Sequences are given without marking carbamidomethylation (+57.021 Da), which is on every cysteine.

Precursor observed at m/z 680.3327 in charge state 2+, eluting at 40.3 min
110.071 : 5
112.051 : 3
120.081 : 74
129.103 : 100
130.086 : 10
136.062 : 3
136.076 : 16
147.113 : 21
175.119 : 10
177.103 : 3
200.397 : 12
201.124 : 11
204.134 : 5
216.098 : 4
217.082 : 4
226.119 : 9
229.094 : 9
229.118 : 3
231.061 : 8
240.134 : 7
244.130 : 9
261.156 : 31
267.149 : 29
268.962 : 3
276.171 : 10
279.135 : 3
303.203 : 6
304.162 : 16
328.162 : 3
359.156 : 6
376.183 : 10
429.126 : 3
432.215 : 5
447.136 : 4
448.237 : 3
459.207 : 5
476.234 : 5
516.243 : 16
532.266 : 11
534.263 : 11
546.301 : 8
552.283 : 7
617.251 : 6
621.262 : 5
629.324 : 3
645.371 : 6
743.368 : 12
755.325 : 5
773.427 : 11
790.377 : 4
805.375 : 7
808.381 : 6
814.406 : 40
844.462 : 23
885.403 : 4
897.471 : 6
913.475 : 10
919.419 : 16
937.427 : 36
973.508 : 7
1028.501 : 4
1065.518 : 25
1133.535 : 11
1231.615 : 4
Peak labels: 147.113 -> y1 +K, 261.156 -> y2 +N, 376.183 -> y3 +D, 532.266 -> y5 +GV, 808.381 -> y7 +EF, 937.427 -> y8 +E, 1065.518 -> y9 +K, 552.283 -> b4, 129.103 -> y1-H2O, 130.086 -> y1-NH3, 244.130 -> y2-NH3, 359.156 -> y3-NH3, 790.377 -> y7-H2O, 919.419 -> y8-H2O, 267.149 -> a2, 276.171 -> internal FK, 120.081 -> immonium F
First choice: FFKEEFGVDNK
Confidence: almost certain, 99%
Modifications: none
Precursor mass error: +0.1 ppm
Matched intensity: 52%
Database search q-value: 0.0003
Observed mass: 1358.651 Da
Residues the ladder does not order: E5-F6, G7-V8

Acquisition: Sample details: organism: Treponema phagedenis; material: cell pellet. The digesting enzyme was trypsin. The mass spectrometer used for acquisition was Q Exactive.